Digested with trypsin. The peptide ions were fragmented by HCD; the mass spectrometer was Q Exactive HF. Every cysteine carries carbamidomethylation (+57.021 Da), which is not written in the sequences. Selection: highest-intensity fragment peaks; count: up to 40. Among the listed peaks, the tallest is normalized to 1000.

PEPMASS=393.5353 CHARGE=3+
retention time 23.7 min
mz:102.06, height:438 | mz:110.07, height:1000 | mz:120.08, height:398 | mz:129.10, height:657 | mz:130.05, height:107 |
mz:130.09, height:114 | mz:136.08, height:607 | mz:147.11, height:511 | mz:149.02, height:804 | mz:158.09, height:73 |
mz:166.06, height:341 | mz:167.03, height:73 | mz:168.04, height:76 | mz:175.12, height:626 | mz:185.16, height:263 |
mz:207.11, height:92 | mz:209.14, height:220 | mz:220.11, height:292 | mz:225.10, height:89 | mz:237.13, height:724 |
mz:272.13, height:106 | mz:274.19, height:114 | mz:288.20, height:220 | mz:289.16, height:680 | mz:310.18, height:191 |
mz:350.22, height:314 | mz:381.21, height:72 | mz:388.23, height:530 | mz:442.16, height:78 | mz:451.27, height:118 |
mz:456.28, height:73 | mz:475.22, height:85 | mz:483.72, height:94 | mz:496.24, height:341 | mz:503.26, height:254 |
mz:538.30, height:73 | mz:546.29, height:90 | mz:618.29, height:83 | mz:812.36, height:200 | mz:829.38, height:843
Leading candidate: LVHPNDDVNR [99%]
Mods: none | Elemental formula: C49H79N17O17 | Theoretical neutral mass: 1177.5840 Da | Bond coverage: 7 of 9 | Neutral mass: 1177.584 Da | Residues whose order the peaks leave open: L1-V2, P4-N5
Interpreted peaks:
mz:102.06, height:438, label:n/a | mz:110.07, height:1000, label:imm H | mz:120.08, height:398, label:n/a | mz:129.10, height:657, label:n/a | mz:130.05, height:107, label:n/a |
mz:130.09, height:114, label:n/a | mz:136.08, height:607, label:n/a | mz:147.11, height:511, label:n/a | mz:149.02, height:804, label:n/a | mz:158.09, height:73, label:y(1)-NH3 |
mz:166.06, height:341, label:n/a | mz:167.03, height:73, label:n/a | mz:168.04, height:76, label:n/a | mz:175.12, height:626, label:y(1) | mz:185.16, height:263, label:a(2) |
mz:207.11, height:92, label:n/a | mz:209.14, height:220, label:internal VH-CO | mz:220.11, height:292, label:n/a | mz:225.10, height:89, label:n/a | mz:237.13, height:724, label:internal VH |
mz:272.13, height:106, label:y(2)-NH3 | mz:274.19, height:114, label:n/a | mz:288.20, height:220, label:n/a | mz:289.16, height:680, label:y(2) | mz:310.18, height:191, label:n/a |
mz:350.22, height:314, label:b(3) | mz:381.21, height:72, label:n/a | mz:388.23, height:530, label:y(3) | mz:442.16, height:78, label:internal PNDD | mz:451.27, height:118, label:n/a |
mz:456.28, height:73, label:n/a | mz:475.22, height:85, label:n/a | mz:483.72, height:94, label:y(8) 2+ | mz:496.24, height:341, label:n/a | mz:503.26, height:254, label:y(4) |
mz:538.30, height:73, label:n/a | mz:546.29, height:90, label:n/a | mz:618.29, height:83, label:y(5) | mz:812.36, height:200, label:y(7)-NH3 | mz:829.38, height:843, label:y(7)